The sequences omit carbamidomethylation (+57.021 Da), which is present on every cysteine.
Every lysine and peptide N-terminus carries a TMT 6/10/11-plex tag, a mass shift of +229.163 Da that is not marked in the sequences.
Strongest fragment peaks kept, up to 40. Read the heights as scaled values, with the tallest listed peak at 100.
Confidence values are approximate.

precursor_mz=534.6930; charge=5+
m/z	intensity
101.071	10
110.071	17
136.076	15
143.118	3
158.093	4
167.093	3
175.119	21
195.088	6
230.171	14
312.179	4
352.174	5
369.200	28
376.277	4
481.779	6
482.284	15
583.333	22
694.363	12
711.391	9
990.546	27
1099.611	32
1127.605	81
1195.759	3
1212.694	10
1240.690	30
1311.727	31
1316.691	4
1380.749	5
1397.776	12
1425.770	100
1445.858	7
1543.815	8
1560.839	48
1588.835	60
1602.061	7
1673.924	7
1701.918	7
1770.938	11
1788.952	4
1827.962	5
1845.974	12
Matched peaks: 101.071 [immonium Q]; 110.071 [immonium H]; 136.076 [immonium Y]; 158.093 [y1-NH3]; 167.093 [int GH-CO]; 175.119 [y1]; 195.088 [int GH]; 230.171 [intact tag]; 312.179 [y2]; 352.174 [y3-NH3]; 369.200 [y3]; 482.284 [y4]; 583.333 [y5]; 694.363 [y6-NH3]; 711.391 [y6]; 990.546 [b4]; 1099.611 [a5]; 1127.605 [b5]; 1212.694 [a6]; 1240.690 [b6]; 1311.727 [b7]; 1397.776 [a8]; 1425.770 [b8]; 1560.839 [a9]; 1588.835 [b9]; 1673.924 [a10]; 1701.918 [b10]; 1770.938 [b11-H2O]; 1788.952 [b11]; 1827.962 [b12-H2O]; 1845.974 [b12]
Candidate: CENKHIANYISGIQTIGHR [99%]
PTMs: only the fixed ones | Elemental formula: C110[13C]8H191N33[15N]2O33S | Error: +0.5 ppm | Explained intensity: 93% | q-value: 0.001 | Protein match: Splicing factor 3B subunit 3 (SF3B3, Q15393)

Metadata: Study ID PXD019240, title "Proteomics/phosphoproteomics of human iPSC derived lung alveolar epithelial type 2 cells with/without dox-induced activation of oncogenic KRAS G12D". The sample analysed here came from Homo sapiens. The sample: strain: iPSC line with NKX2-1 GFP and SFTPC tdTomato reporters; material: iPSC-derived alveolar epithelial type 2 cells; genotype: doxycycline-inducible KRAS G12D in AAVS1; extract: whole proteome; tmt mix: doxycycline vs vehicle. Enzyme used for proteolysis: trypsin. The mass spectrometer used for acquisition was Q Exactive HF-X. Processing: isotope clusters collapsed and converted to charge 1; other peaks left as measured.